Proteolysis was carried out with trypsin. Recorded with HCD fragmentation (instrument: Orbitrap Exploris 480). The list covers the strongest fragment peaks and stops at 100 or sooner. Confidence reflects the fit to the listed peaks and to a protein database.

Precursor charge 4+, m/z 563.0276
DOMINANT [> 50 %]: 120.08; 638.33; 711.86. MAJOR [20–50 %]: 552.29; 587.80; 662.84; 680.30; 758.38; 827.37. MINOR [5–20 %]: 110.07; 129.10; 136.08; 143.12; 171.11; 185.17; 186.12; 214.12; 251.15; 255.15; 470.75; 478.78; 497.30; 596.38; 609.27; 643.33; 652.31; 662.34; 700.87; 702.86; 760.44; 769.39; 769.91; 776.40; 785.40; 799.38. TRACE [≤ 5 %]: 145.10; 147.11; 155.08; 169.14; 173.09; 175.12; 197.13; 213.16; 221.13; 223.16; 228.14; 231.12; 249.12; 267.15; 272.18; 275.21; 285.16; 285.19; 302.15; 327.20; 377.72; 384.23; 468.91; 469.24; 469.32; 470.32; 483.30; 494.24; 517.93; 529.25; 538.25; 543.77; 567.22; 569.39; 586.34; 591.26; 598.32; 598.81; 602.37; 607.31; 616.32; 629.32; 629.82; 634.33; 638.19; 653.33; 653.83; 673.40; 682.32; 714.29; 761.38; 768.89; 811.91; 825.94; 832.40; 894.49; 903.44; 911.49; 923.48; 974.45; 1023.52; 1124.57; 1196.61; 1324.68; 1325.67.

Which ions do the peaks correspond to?
y1 at 175.12; y2 at 272.18; y7^2 at 377.72; y9^2 at 470.75; y10^2 at 552.29; y11^2 at 587.80; y12^2 at 638.33; y13^2 at 711.86; y14^2 at 785.40; b2 at 251.15; b5 at 494.24; b6 at 609.27; b7 at 680.30; b8 at 827.37; b9 at 974.45; b10^2 at 538.25; y2-NH3 at 255.15; y9-NH3 at 923.48; y10-NH3^2 at 543.77; y12-H2O^2 at 629.32; y12-NH3^2 at 629.82; y13-H2O^2 at 702.86; y14-H2O^2 at 776.40; y15-H2O^2 at 811.91; b6-H2O at 591.26; b10-H2O^2 at 529.25; a2 at 223.16; a7 at 652.31; a8 at 799.38; int(TA-CO) at 145.10; int(PG) at 155.08; int(TA) at 173.09; int(FT-CO) at 221.13; int(FT-H2O) at 231.12; int(FT) at 249.12; immonium H at 110.07; immonium F at 120.08; immonium Y at 136.08

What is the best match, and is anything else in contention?
HLAGDDAFFTAYGERTPGAPR
Reliability: firm, 99%
Close rivals: -